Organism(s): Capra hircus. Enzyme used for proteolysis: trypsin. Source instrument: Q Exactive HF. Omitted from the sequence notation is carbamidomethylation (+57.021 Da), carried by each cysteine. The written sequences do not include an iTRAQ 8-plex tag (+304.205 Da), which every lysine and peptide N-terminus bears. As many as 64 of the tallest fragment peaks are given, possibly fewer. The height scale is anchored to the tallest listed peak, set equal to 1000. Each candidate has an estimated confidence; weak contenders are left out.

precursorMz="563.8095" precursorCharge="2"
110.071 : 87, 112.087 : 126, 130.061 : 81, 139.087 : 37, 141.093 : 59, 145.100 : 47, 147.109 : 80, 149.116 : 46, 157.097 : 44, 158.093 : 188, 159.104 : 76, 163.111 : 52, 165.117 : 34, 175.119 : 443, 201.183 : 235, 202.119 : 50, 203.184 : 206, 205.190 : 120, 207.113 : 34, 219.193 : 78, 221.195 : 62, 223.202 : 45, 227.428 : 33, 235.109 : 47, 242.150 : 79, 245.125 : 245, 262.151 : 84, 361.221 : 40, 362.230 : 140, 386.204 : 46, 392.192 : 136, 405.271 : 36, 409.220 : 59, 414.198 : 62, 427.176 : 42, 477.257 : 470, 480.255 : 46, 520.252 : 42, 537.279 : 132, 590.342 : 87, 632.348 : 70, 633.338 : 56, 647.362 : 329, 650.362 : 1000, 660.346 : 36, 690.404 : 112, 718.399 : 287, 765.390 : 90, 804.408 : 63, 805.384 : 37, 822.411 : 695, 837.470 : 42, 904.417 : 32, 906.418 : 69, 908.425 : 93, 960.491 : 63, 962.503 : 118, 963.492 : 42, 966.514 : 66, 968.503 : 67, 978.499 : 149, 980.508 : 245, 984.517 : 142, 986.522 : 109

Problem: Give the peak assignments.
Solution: 175.12 (y1); 262.15 (y2); 409.22 (y3); 480.26 (y4); 537.28 (y5); 650.36 (y6); 765.39 (y7); 362.23 (b1); 477.26 (b2); 590.34 (b3); 647.36 (b4); 718.40 (b5); 158.09 (y1-NH3); 245.13 (y2-NH3); 392.19 (y3-NH3); 520.25 (y5-NH3); 632.35 (y6-H2O); 633.34 (y6-NH3); 690.40 (a5); 207.11 (internal FS-CO); 235.11 (internal FS); 242.15 (internal LGA); 112.09 (immonium R-NH3)

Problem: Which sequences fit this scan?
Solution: GDLGAFSR (firm, 99%)